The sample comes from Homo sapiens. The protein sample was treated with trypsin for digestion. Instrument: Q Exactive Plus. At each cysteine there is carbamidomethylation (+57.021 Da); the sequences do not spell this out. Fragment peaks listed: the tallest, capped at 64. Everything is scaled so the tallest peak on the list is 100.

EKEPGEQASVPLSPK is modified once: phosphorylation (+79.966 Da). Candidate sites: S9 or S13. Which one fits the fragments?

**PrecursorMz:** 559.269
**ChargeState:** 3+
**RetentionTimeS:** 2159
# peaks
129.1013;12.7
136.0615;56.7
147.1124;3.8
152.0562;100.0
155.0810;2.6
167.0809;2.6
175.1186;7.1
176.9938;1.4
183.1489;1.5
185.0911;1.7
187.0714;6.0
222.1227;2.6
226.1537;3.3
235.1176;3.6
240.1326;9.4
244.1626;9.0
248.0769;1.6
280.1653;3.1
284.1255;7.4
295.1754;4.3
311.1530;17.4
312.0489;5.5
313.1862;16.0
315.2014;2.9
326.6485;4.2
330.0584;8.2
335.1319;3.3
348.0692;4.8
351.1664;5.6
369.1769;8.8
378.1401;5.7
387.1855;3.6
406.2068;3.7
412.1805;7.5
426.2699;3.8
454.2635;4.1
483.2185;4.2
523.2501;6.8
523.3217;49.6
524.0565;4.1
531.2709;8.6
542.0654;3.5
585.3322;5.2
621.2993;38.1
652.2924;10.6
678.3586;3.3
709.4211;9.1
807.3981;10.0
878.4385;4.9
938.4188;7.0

S13 is the site: EKEPGEQASVPLS[Phospho]PK. y5^2 at 311.1530 and y5 at 621.2993 will fit S13 but will not fit S9.

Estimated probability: 99%
Ion assignments: y5-H3PO4 at 523.3217, y5 at 621.2993, y5^2 at 311.1530, y3-H3PO4 at 313.1862, y1-H2O at 129.1013, b6-H2O at 652.2924, y7 at 807.3981, b2-H2O at 240.1326, y7-H3PO4 at 709.4211, y2 at 244.1626, b3-H2O at 369.1769, internal-PGEQ at 412.1805, internal-EPG at 284.1255, b9-H2O at 938.4188, b5-H2O at 523.2501, internal-GE at 187.0714, internal-PLS[Phospho] at 378.1401, y8 at 878.4385, internal-PGEQA at 483.2185, b6-H2O^2 at 326.6485, y1 at 147.1124, y4-H3PO4 at 426.2699, b3 at 387.1855, y2-H2O at 226.1537, internal-PG at 155.0810, b3-H2O^2 at 185.0911